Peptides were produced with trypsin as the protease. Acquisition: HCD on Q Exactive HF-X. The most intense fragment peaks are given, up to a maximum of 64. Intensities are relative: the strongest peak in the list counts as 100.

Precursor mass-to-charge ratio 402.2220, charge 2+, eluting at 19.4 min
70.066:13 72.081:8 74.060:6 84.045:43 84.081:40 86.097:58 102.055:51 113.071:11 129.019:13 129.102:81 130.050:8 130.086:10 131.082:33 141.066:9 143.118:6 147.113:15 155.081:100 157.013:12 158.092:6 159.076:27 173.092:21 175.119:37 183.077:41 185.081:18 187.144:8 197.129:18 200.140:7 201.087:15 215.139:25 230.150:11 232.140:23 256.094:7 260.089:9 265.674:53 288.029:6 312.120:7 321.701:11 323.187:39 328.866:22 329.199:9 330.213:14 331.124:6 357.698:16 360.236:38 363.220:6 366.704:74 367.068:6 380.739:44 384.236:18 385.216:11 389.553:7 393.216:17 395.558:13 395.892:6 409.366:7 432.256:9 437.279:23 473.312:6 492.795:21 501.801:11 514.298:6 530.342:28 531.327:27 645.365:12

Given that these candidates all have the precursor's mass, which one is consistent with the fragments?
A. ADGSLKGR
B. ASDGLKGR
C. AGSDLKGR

Option B. The matched b and y ions number 6 for A, 10 for B and 6 for C.

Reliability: 0.99
Peak annotations: 366.704 (y7++); 86.097 (immonium L/I); 265.674 (y5++); 84.081 (immonium K-NH3); 323.187 (y6++); 360.236 (y3+); 175.119 (y1+); 131.082 (a2+); 530.342 (y5+); 159.076 (b2+); 232.140 (y2+); 393.216 (p-H2O++); 357.698 (y7-H2O++); 645.365 (y6+); 260.089 (int SDG); 141.066 (b2-H2O+); 256.094 (b3-H2O+); 158.092 (y1-NH3+); 331.124 (b4+)